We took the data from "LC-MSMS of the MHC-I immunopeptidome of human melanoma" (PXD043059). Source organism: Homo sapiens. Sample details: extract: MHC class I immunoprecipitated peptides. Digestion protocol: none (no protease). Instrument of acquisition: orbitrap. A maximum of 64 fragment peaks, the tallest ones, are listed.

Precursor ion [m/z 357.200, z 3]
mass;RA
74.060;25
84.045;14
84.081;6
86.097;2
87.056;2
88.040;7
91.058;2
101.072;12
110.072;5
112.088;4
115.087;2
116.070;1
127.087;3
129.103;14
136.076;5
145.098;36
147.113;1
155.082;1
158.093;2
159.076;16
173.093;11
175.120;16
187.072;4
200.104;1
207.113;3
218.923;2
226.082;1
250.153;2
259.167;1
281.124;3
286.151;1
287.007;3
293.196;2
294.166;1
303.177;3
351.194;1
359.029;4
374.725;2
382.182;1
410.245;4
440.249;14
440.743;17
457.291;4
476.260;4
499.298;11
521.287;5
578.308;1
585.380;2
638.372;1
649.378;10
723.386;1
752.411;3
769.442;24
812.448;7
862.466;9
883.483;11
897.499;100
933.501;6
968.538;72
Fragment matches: y1+ at 175.120; y2+ at 303.177; y4+ at 499.298; y4++ at 250.153; y6+ at 769.442; y7+ at 897.499; y8+ at 968.538; b2+ at 173.093; b5++ at 286.151; y1-NH3+ at 158.093; y5-NH3+ at 638.372; y6-NH3+ at 752.411; y7-NH3++ at 440.743; y8-NH3++ at 476.260; b2-H2O+ at 155.082; a1+ at 74.060; a2+ at 145.098; p-H2O+++ at 351.194; internal AQ at 200.104; Q-NH3 immonium at 84.045; N immonium at 87.056; Q immonium at 101.072; R-NH3 immonium at 112.088
Likeliest peptide: TAQNRPVQR
Assignment confidence: firm, 99%
Chemical formula: C43H76N18O14
Calculated mass: 1068.5788 Da
Bond coverage: 6 of 8
Source protein: Homeobox protein PKNOX1 (PKNOX1, P55347)
Position in protein: 336-344
Order not shown by the fragments: N4-R5, P6-V7
Likely also present: DAAYKAM(+15.99)KR, 3+, precursor 357.19. Ions: b2+ at 187.072; y4+ at 521.287; y5+ at 649.378; y6+ at 812.448; y7+ at 883.483